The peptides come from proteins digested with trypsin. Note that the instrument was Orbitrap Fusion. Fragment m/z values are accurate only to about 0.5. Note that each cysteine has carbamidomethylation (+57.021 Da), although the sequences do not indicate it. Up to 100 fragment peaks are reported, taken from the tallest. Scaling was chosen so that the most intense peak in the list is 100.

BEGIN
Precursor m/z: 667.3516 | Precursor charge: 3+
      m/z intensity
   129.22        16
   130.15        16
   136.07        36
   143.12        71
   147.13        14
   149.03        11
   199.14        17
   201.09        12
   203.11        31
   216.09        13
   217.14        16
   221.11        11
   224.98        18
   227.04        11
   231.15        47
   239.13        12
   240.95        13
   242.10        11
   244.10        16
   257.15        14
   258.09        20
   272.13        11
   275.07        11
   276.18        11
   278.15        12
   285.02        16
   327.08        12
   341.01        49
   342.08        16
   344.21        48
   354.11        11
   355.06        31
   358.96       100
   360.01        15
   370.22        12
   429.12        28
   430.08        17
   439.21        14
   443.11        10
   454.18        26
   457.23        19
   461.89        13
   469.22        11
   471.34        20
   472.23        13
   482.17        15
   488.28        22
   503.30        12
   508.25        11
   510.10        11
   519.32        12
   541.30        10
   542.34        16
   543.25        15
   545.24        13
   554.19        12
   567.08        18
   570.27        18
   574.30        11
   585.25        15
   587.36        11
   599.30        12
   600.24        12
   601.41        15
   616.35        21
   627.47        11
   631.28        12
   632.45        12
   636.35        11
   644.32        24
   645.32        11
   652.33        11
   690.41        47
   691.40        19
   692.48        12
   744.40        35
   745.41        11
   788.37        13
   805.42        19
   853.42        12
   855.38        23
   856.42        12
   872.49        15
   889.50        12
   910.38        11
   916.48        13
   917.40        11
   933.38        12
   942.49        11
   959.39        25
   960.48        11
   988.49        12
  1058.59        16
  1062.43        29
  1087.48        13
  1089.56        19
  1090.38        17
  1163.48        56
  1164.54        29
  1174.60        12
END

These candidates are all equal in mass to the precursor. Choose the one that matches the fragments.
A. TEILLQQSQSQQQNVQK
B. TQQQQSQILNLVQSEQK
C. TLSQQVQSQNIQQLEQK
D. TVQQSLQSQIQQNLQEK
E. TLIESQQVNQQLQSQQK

Answer: A

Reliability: 99%
What each peak is:
mz,ion
344.21,b(3)
231.15,b(2)
744.40,y(6)
203.11,a(2)
488.28,y(4)
616.35,y(5)
457.23,b(4) or b(8)++
570.27,b(5)
872.49,y(7)
439.21,b(4)-H2O
257.15,y(2)-H2O
147.13,y(1)
1087.48,y(9)
599.30,y(5)-NH3
1174.60,y(10)
745.41,y(6) isotope